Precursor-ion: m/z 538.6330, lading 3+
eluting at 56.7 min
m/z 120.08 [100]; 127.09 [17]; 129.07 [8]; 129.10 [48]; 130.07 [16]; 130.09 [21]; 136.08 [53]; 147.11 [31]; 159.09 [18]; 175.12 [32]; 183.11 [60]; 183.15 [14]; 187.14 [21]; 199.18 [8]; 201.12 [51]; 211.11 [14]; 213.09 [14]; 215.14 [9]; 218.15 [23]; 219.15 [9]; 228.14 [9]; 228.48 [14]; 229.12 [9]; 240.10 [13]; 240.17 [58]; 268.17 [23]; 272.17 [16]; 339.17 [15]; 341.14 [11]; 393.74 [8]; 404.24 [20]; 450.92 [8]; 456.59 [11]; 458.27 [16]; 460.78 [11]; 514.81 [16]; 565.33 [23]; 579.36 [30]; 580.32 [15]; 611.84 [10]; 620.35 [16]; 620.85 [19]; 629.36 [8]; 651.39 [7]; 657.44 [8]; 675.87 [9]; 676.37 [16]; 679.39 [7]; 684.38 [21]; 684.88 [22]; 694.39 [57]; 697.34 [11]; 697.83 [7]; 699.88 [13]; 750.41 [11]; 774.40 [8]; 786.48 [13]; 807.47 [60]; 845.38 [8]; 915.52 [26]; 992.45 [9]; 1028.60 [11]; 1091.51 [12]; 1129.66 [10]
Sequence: EVQQTLEELRAVAK - 99%
Modifications: none
Elemental formula: C69H120N20O24
Error: -0.8 ppm
Protein: S1 RNA-binding domain-containing protein 1 (SRBD1, Q8N5C6)
Fragment matches: y1-H2O at 129.10, y1-NH3 at 130.09, y1 at 147.11, a2 at 201.12, b2-H2O at 211.11, y2 at 218.15, b2 at 229.12, b3-H2O at 339.17, y7 2+ at 393.74, y8 2+ at 458.27, y9 2+ at 514.81, y10 2+ at 565.33, y11-H2O 2+ at 620.35, y11-NH3 2+ at 620.85, y11 2+ at 629.36, y6 at 657.44, y12-H2O 2+ at 684.38, y12-NH3 2+ at 684.88, y7 at 786.48, y8 at 915.52, y9 at 1028.60, y10 at 1129.66

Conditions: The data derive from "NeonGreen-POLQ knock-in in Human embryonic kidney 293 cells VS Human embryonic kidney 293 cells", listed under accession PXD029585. This sample is of Homo sapiens origin. Experimental condition: strain: HEK-293T; material: nuclear extract; extract: mNeonGreen-Trap immunoprecipitation. The digest was prepared with trypsin. Spectra were acquired by HCD fragmentation; the instrument was Orbitrap Exploris 480.